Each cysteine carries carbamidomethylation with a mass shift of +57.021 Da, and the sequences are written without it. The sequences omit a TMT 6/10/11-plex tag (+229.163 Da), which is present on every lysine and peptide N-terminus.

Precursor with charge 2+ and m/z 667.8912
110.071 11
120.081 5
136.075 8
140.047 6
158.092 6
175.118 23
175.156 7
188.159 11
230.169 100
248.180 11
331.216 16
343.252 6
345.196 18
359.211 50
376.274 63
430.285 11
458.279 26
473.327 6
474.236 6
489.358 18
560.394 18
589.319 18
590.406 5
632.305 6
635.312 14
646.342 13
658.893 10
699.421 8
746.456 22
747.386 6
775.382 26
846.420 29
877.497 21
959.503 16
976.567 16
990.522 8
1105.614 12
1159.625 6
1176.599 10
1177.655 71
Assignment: EVMGEAIK
Est. probability: 99%
Mods: only the fixed ones
Precursor mass error: -0.2 ppm
Share of listed intensity explained: 63%
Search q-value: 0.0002
Protein's organism: Nematostella vectensis
Residues whose order the peaks leave open: none
Interpreted peaks:
  376.274 y1
  489.358 y2
  560.394 y3
  746.456 y5
  877.497 y6
  976.567 y7
  359.211 b1
  458.279 b2
  589.319 b3
  646.342 b4
  775.382 b5
  846.420 b6
  959.503 b7
  331.216 a1
  430.285 a2
  747.386 a5
  230.169 whole tag

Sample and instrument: The sample was sourced from Nematostella vectensis. Recorded for this sample: material: decellularized mesoglea (extracellular matrix). Proteins were proteolysed with trypsin. Which instrument? Q Exactive.